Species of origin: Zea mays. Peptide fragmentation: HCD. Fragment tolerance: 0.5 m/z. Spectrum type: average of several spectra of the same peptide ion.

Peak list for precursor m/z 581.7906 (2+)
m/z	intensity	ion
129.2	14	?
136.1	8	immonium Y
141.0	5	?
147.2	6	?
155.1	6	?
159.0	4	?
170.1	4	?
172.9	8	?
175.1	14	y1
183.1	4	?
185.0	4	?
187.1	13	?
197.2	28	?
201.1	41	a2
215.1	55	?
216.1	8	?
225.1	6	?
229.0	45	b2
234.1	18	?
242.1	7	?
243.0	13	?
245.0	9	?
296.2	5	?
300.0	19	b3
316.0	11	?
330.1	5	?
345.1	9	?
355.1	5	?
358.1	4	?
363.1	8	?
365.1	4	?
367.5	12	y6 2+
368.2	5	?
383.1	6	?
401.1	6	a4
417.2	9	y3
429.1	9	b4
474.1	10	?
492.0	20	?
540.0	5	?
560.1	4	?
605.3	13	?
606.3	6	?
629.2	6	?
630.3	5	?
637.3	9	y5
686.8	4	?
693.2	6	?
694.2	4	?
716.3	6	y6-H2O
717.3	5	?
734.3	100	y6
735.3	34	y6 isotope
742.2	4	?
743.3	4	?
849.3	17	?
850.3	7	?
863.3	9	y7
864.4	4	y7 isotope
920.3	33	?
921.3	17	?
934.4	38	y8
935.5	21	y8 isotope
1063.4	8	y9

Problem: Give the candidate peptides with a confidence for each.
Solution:
* VEAEPGYLER	confident, 99%